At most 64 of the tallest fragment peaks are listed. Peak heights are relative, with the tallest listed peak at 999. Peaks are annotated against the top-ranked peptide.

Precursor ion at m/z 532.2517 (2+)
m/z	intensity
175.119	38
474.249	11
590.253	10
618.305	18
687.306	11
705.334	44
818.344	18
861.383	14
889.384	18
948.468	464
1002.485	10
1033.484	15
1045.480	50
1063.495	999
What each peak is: 175.119 -> y1 +R; 474.249 -> y4 +PMA; 618.305 -> y6 +GS; 705.334 -> y7 +S; 948.468 -> y9 +SR; 590.253 -> b6; 687.306 -> b7 +P; 818.344 -> b8 +M; 889.384 -> b9 +A; 861.383 -> a9; 1063.495 -> prec
Best hit: DSRSGSPMAR
Confidence in the match: 0.99
Modified residues: none | Formula: C40H70N16O16S | Calculated mass: 1062.4876 Da | Intensity explained: 96% | Bond coverage: 7 of 9 | Taxon: Homo sapiens | Residues the ladder does not order: S2-R3, G5-S6

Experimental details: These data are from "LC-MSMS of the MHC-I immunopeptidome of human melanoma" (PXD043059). The sample was obtained from Homo sapiens. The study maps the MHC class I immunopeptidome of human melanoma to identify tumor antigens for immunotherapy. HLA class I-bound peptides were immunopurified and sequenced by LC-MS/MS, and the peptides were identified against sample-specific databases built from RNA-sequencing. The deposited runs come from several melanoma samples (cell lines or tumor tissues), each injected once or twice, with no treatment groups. Sample conditions: extract: MHC class I immunoprecipitated peptides. Enzyme: none (no digestion step). The measurements were made on orbitrap.